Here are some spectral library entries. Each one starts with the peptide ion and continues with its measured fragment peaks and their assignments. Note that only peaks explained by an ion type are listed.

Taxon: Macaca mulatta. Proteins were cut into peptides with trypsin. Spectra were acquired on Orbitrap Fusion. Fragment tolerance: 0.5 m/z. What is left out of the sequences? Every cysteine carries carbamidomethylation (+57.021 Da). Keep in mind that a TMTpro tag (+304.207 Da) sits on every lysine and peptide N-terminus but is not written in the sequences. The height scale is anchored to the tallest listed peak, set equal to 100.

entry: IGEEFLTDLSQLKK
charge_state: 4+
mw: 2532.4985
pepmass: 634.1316
mzs: [442.35,451.30,498.90,547.86,562.88,596.32,605.35,606.44,661.92,705.41,720.46,826.02,880.45]
intensities: [100,50,65,8,12,17,13,27,35,28,8,87,10]
ann: ["y2++","y1","y3++","b7++","y4++","b8-H2O++","b8++","y5++","b9++","b10++ or a4","y7++","b12++","b5"]
Match confidence: very strong, 99%

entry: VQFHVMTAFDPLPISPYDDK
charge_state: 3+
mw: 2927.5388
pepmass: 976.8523
mzs: [609.89,619.98,683.44,724.97,740.93,782.49,789.46,846.00,915.46,941.55,942.10,951.12,994.51,1028.62,1221.76,1238.72,1448.87,1449.92,1480.83,1563.93,1690.96]
intensities: [13,18,26,35,100,12,25,52,11,43,20,41,11,37,23,75,46,18,39,11,24]
ann: ["b8++","y8++","b9++","y10++","b10++","y11++","b11++","b12++","b5","y5","y14++ or b14-H2O++","b14++","b15++","y6","y8-NH3","y8","y10","y10 isotope","b10","y11","b12"]
Match confidence: very strong, 99%

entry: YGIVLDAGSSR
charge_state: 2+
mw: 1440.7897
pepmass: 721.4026
mzs: [468.30,477.28,478.31,638.41,712.48,737.52,804.46,850.55,965.67,966.65,974.58,1036.73,1267.70]
intensities: [15,100,9,12,17,10,10,5,91,13,24,5,5]
ann: ["b1","y5","y5 isotope","b3","precursor-H2O++","b4","y8","b5","b6","b6 isotope","y10","b7","b10"]
Match confidence: very strong, 99%

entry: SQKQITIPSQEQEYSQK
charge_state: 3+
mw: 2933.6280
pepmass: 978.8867
mzs: [451.35,540.80,579.41,597.41,647.96,666.42,704.45,764.45,829.48,925.00,958.63,1053.66,1389.88,1390.85,1407.97,1408.95,1527.85,1528.89]
intensities: [9,9,9,16,42,27,82,25,17,27,13,15,24,57,31,26,100,53]
ann: ["y1","b4++","y2","b5++","b6++","y3","b7++","y10++","y4","b11++","y5","b13++","b7-H2O","b7-NH3","b7","b7 isotope","y10","y10 isotope"]
Match confidence: very strong, 99%